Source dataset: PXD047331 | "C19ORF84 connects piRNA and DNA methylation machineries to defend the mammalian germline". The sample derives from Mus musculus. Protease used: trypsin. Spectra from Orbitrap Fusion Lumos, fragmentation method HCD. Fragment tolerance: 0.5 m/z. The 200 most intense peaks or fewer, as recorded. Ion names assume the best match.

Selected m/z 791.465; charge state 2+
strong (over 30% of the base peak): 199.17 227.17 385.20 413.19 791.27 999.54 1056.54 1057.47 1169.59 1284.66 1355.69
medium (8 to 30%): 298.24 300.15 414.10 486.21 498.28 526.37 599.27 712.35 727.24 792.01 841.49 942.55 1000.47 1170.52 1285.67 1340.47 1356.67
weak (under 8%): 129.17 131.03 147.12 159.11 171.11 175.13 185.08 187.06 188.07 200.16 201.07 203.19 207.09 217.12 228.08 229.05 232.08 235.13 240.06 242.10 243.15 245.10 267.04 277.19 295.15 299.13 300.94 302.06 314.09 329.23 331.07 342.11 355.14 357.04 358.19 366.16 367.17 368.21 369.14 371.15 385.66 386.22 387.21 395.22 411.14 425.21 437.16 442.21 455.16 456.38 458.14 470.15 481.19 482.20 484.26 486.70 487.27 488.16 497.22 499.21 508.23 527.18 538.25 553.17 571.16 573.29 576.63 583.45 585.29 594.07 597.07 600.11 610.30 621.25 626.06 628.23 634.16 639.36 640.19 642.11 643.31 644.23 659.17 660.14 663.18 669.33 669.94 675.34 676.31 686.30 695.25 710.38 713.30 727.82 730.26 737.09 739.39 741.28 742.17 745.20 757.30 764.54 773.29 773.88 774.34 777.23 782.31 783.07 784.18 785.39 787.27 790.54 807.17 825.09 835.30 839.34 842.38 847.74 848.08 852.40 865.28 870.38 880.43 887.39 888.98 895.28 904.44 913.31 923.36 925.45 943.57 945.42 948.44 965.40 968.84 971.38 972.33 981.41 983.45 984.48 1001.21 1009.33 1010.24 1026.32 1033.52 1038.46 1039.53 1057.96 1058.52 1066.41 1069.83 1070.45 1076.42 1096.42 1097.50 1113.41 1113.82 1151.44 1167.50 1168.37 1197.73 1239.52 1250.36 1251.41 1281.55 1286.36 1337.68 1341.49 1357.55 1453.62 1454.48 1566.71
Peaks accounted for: 1056.54 is y10, 1057.47 is y10 M+1, 1355.69 is y13, 413.19 is b4, 227.17 is b2, 1169.59 is y11, 385.20 is y3, 199.17 is a2, 1284.66 is y12, 999.54 is y9, 486.21 is y4, 1356.67 is y13 M+1, 1285.67 is y12 M+1, 942.55 is y8, 599.27 is y5, 841.49 is y7, 712.35 is y6, 1000.47 is y9 M+1, 1170.52 is y11 M+1, 498.28 is a5, 414.10 is b4 M+1, 526.37 is b5, 298.24 is b3, 175.13 is y1, 600.11 is y5 M+1, 943.57 is y8 M+1, 870.38 is b9, 368.21 is y3-NH3, 983.45 is b10, 741.28 is b8, 852.40 is b9-H2O, 395.22 is b4-H2O, 925.45 is y8-NH3, 1337.68 is y13-H2O, 367.17 is y3-H2O, 713.30 is y6 M+1, 508.23 is b5-H2O, 984.48 is b10 M+1
Top candidate: LLADLGGTELLTPLR (0.99)
Chemical formula: C71H124N18O22
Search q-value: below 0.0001
Observed mass: 1580.915 Da